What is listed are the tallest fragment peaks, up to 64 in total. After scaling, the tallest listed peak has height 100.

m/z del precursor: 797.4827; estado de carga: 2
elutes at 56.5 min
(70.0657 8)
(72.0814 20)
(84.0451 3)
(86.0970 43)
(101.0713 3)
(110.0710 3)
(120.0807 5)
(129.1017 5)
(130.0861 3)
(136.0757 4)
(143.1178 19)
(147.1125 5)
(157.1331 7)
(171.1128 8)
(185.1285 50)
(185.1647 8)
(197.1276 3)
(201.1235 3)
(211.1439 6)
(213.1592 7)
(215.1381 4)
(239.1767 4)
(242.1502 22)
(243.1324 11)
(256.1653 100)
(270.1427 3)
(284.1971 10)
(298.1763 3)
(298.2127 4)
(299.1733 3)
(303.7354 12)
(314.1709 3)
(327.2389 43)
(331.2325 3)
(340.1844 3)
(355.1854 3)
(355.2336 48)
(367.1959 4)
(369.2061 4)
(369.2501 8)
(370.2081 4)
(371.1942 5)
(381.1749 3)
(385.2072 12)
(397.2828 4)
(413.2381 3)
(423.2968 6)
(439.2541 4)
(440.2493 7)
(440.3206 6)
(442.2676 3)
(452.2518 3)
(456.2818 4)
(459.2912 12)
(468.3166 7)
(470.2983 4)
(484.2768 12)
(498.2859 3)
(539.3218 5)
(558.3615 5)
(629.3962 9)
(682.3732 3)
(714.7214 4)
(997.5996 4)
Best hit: LAAVIEPTAVAVQAIK, secure, 99%
Mods: none; Calculated mass: 1592.9501 Da; Explained intensity: 79%; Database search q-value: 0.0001; Order not fixed by the main ion series: L1-A2, P7-V10, A14-I15
Annotated peaks:
- y1, 147.1125
- y3, 331.2325
- y4, 459.2912
- y5, 558.3615
- y6, 629.3962
- y10, 997.5996
- b2, 185.1285
- b3, 256.1653
- b4, 355.2336
- b5, 468.3166
- y1-18, 129.1017
- y1-17, 130.0861
- y4-17, 442.2676
- a2, 157.1331
- a4, 327.2389
- a5, 440.3206
- int(AV-28), 143.1178
- int(AV), 171.1128
- int(VI-28), 185.1647
- int(VI), 213.1592
- int(IE-28), 215.1381
- int(AAV), 242.1502
- int(IE), 243.1324
- int(PTA), 270.1427
- int(AVI), 284.1971
- int(AVQ), 299.1733
- int(IEP), 340.1844
- int(AVQA), 370.2081
- int(AVIE), 413.2381
- int(VIEP), 439.2541
- int(PTAVA), 440.2493
- Imm-P, 70.0657
- Imm-V, 72.0814
- Imm-E-18, 84.0451
- Imm-L/I, 86.0970
- Imm-Q, 101.0713

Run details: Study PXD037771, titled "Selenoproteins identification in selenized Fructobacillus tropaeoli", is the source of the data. The sample derives from Fructobacillus tropaeoli. Recorded for this sample: strain: CRL 2034; material: cell-free extract; medium: MRSf; time: 24 h growth; extract: size-exclusion chromatography selenium peak fraction, trypsin digest. The peptides come from proteins digested with trypsin. These are HCD spectra acquired on Q Exactive HF.